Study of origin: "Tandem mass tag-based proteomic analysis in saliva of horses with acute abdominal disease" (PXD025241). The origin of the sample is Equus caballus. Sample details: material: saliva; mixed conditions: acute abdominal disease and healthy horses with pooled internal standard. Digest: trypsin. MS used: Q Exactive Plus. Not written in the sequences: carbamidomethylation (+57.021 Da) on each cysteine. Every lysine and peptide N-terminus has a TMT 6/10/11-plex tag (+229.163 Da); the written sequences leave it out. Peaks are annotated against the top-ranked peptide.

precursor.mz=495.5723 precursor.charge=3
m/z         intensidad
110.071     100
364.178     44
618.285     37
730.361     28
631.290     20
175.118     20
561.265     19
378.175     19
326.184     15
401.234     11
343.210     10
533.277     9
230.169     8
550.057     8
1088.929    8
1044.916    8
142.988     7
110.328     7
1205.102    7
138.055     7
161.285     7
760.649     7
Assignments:
110.071 → imm H
175.118 → y1
230.169 → tag ion
326.184 → y3-NH3
343.210 → y3
378.175 → b5^2
401.234 → b2
561.265 → b3
618.285 → b4
631.290 → y5
730.361 → y6
Top hit: NGCGHVCQPAR (near certain)
Modifications: only the fixed ones
Chemical formula: C56[13C]4H98N21[15N]O18S2
Theoretical neutral mass: 1483.6975 Da
Error: -1.7 ppm
Bond coverage: 7 of 10
Protein: WAP domain-containing protein (LOC102148710, A0A3Q2KWM2)
Stretches of unproven order: N1-G2, C7-Q8, P9-A10